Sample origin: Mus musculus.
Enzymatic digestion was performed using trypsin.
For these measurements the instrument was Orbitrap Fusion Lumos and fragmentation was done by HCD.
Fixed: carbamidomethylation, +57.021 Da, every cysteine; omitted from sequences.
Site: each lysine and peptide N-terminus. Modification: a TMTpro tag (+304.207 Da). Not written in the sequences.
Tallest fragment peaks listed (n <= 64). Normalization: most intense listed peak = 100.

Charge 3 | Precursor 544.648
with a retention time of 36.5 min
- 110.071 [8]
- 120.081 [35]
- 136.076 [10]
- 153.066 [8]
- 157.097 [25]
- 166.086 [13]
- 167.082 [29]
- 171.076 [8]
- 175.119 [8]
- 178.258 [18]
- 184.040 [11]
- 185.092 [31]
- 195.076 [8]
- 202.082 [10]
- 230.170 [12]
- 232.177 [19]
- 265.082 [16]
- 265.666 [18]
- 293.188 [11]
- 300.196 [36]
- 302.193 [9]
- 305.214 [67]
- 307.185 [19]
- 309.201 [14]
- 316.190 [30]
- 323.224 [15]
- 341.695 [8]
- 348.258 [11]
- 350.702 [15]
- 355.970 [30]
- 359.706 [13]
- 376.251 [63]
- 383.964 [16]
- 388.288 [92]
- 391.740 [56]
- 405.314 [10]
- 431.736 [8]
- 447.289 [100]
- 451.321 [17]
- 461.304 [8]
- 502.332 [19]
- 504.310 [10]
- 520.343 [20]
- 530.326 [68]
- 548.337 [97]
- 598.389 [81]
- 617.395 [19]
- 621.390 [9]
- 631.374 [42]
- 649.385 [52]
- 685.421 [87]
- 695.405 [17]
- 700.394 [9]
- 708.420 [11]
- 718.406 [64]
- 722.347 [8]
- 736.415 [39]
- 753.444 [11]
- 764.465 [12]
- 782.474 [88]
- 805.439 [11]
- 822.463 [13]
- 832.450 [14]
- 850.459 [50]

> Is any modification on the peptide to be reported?
Nope.

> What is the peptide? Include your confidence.
AATTSNPSKF
Posterior probability: 0.99

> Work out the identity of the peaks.
120.081 (imm. F) | 157.097 (int(PS-CO)) | 166.086 (y(1)) | 167.082 (int(PS-H2O)) | 185.092 (int(PS)) | 202.082 (int(SN)) | 305.214 (whole tag) | 348.258 (a(1)) | 376.251 (b(1)) | 391.740 (y(4)^2) | 447.289 (b(2)) | 520.343 (a(3)) | 530.326 (b(3)-H2O) | 548.337 (b(3)) | 598.389 (y(2)) | 617.395 (int(PSK)) | 621.390 (a(4)) | 631.374 (b(4)-H2O) | 649.385 (b(4)) | 685.421 (y(3)) | 708.420 (a(5)) | 718.406 (b(5)-H2O) | 736.415 (b(5)) | 764.465 (y(4)-H2O) | 782.474 (y(4)) | 822.463 (a(6)) | 832.450 (b(6)-H2O) | 850.459 (b(6))

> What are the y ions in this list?
y1, y2, y3 and y4.

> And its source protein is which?
Cysteine and glycine-rich protein 3 (Csrp3, P50462), residues 101 to 110.

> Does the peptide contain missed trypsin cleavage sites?
The chain stayed uncut after K9, which makes 1.